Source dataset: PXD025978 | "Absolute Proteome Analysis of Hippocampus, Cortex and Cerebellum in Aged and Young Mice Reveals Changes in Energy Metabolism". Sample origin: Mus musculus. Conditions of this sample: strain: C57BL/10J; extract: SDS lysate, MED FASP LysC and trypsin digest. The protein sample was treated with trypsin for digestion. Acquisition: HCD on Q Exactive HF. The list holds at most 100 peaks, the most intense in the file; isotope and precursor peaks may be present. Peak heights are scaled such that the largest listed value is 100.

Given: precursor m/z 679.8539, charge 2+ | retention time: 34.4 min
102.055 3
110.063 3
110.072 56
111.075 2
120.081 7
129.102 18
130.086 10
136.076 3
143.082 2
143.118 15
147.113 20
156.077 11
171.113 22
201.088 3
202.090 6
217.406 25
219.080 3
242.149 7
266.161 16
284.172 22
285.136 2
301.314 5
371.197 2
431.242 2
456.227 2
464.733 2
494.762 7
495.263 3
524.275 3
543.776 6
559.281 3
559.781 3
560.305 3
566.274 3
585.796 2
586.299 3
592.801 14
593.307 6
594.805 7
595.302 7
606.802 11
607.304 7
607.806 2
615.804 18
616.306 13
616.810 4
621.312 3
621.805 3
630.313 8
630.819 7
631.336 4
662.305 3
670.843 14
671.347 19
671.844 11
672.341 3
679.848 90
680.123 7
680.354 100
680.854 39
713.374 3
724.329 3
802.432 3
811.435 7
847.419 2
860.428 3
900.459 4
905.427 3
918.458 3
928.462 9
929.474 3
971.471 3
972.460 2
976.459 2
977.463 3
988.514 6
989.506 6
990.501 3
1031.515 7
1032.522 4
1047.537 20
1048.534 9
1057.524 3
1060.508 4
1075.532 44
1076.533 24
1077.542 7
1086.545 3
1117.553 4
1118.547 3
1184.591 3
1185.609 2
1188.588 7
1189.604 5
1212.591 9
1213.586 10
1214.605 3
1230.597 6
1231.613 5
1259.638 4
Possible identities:
#1 VAAEWRNTFHK, probability 99%
Calculated monoisotopic mass: 1357.6891 Da
Precursor mass error: +3.0 ppm
Share of listed intensity explained: 77%
Organism: Mus musculus
Marked peaks:
imm. E	102.06
imm. H	110.07
imm. H isotope	111.08
imm. F	120.08
y(1)-18	129.10
y(1)-17	130.09
int AA	143.08
a(2)	143.12
y(1)	147.11
b(2)	171.11
int AE	201.09
b(3)	242.15
y(2)-18	266.16
y(2)	284.17
int FH	285.14
b(4)	371.20
y(3)	431.24
b(8)-17^2	456.23
b(8)^2	464.73
y(7)^2	494.76
y(7)^2 isotope	495.26
y(8)^2	559.28
y(8)^2 isotope	559.78
y(9)-18^2	585.80
y(9)-18^2 isotope	586.30
y(9)^2	594.81
y(9)^2 isotope	595.30
b(10)^2	606.80
b(10)^2 isotope	607.30
b(10)^2 2nd isotope	607.81
y(10)-18^2	621.31
y(10)-17^2	621.81
y(10)^2	630.31
y(10)^2 isotope	630.82
precursor-18^2	670.84
precursor-17^2	671.35
precursor-17^2 isotope	671.84
precursor-17^2 2nd isotope	672.34
precursor^2	679.85
precursor^2 isotope	680.35
precursor^2 2nd isotope	680.85
b(6)	713.37
y(6)	802.43
b(8)	928.46
y(7)-17	971.47
y(7)	988.51
a(9)	1047.54
a(9) isotope	1048.53
b(9)-18	1057.52
b(9)	1075.53
b(9) isotope	1076.53
b(9) 2nd isotope	1077.54
y(8)	1117.55
y(8) isotope	1118.55
a(10)	1184.59
y(9)	1188.59
b(10)	1212.59
b(10) isotope	1213.59
y(10)	1259.64